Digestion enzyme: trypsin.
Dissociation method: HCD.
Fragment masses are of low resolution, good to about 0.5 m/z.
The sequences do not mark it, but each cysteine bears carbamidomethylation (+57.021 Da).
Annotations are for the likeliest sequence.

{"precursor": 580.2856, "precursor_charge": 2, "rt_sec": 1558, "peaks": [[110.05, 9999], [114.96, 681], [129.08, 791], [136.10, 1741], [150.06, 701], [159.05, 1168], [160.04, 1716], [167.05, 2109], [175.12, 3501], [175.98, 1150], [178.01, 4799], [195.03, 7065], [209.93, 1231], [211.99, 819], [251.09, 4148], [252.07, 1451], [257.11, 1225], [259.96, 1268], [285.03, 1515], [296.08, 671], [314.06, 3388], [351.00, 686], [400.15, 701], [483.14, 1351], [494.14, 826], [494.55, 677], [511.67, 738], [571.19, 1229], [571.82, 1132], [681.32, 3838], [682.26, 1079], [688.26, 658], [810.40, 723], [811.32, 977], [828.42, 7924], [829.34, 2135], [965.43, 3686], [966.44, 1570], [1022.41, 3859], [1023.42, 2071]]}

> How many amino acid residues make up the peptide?
The peptide has 9 residues.

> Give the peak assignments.
- 136.10: imm. Y
- 167.05: a2
- 175.12: y1
- 195.03: b2
- 314.06: b3-H2O
- 400.15: y3-NH3
- 483.14: y7 2+
- 511.67: y8 2+
- 571.19: precursor-H2O 2+
- 681.32: y5
- 682.26: y5 iso1
- 810.40: y6-H2O
- 811.32: y6-NH3
- 828.42: y6
- 829.34: y6 iso1
- 965.43: y7
- 966.44: y7 iso1
- 1022.41: y8
- 1023.42: y8 iso1

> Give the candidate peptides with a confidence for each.
HGHFTYIER (confident, 99%)